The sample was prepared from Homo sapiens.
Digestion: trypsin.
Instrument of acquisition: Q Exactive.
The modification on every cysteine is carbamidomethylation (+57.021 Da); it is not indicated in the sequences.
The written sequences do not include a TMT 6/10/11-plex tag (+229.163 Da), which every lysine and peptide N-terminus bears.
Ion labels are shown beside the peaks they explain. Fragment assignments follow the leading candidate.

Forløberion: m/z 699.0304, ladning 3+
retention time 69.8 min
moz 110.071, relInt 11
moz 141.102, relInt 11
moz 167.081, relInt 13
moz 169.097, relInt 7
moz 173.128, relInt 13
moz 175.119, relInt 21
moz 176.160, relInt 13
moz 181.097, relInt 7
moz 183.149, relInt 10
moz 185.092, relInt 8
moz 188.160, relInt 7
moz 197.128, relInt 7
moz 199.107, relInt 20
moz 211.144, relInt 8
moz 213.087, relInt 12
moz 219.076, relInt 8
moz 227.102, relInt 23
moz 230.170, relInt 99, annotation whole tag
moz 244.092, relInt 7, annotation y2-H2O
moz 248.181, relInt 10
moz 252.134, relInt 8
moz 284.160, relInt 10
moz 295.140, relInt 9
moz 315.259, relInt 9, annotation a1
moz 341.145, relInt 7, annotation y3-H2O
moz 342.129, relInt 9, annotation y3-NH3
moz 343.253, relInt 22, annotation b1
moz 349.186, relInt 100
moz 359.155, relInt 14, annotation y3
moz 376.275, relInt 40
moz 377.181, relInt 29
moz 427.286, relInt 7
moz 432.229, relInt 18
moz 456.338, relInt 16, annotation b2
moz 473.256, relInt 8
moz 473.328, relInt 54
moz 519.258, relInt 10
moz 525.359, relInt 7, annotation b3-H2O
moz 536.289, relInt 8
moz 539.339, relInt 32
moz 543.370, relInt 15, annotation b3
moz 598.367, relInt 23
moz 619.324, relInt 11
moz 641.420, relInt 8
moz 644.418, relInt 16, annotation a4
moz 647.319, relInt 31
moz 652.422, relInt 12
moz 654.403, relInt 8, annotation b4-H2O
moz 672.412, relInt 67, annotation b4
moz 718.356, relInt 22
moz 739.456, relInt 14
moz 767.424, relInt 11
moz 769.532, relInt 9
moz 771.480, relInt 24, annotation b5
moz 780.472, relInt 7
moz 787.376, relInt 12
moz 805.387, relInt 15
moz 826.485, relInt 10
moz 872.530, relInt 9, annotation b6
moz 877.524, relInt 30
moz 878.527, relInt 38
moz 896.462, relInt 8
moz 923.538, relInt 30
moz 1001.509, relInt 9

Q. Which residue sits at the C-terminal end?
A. Asparagine (N)

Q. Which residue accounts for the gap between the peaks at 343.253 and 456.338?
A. The gap amounts to 113.085; the matching residue is leucine or isoleucine (L/I) at residue mass 113.084.

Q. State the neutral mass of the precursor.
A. In daltons, 2094.069, from (m/z − 1.00728) × 3.

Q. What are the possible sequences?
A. ILSEVTPDQS[Phospho]KPEN
Certainty: probable, 90%
Alternative assignments: ILSEVT[Phospho]PDQSKPEN - unlikely, 10%

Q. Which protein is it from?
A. Protein Mis18-beta (OIP5, O43482), residues 216 to 229.

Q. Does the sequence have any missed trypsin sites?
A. Missed cleavages: none.

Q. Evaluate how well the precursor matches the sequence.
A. Theory gives m/z 699.0290; the error is then +2.0 ppm.